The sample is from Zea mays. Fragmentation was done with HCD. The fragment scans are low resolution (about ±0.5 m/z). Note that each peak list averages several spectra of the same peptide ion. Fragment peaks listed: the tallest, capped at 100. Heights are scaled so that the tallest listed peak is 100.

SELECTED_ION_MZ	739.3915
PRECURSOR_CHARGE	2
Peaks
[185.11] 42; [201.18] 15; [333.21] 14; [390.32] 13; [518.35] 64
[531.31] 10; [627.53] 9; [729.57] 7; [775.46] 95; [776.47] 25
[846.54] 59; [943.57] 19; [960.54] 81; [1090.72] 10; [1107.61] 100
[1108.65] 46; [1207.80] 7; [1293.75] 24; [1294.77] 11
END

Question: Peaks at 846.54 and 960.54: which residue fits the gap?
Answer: The gap comes to 114.00. The residue that fits is asparagine (N), residue mass 114.04.

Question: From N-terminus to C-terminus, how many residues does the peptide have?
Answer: The peptide has 16 residues.

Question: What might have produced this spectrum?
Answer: AISVFNASAVGAGSAR (prob. 99%)

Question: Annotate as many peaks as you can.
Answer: {"333.21": "y3", "390.32": "y4", "775.46": "y9", "846.54": "y10", "960.54": "y11", "1107.61": "y12", "1293.75": "y14", "185.11": "b2", "1090.72": "y12-NH3", "943.57": "b10-NH3", "518.35": "y6 or b5", "776.47": "y9 M+1", "1108.65": "y12 M+1", "1294.77": "y14 M+1"}

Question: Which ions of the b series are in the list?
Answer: b2.

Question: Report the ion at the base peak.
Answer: The peak at m/z 1107.61 is the ion y12, which here means the last 12 residues (FNASAVGAGSAR), charge 1+.

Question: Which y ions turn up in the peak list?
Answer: y3, y4, y9, y10, y11, y12 and y14.